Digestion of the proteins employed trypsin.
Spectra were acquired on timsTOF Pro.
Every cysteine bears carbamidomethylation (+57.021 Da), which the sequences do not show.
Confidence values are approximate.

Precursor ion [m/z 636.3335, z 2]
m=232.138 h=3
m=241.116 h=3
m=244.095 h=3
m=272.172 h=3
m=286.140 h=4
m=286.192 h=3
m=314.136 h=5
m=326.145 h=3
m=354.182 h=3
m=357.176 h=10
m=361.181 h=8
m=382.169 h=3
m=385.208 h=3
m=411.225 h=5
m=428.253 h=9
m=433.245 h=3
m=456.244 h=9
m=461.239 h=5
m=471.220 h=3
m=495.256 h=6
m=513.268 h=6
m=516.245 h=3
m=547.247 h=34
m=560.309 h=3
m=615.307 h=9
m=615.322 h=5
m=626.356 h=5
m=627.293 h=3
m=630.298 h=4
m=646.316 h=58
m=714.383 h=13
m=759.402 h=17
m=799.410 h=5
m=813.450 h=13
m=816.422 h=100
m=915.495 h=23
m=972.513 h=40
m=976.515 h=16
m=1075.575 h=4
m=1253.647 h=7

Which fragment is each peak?
mz,ion
232.138,y(2) +GR
361.181,y(3) +E
547.247,y(5) +GE
646.316,y(6) +V
759.402,y(7) +I
816.422,y(8) +G
915.495,y(9) +V
972.513,y(10) +G
357.176,b(4)
456.244,b(5) +V
513.268,b(6) +G
626.356,b(7) +I
495.256,b(6)-H2O
428.253,a(5)
286.140,internal DIG
385.208,internal DIGV

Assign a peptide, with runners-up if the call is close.
1. ADIGVGIVGEEGR	99%

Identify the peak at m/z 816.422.
Ion y(8) is the peak at m/z 816.422: the last 8 residues (GIVGEEGR), charge 1+.

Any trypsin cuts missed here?
None present.

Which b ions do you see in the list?
b4, b5, b6 and b7.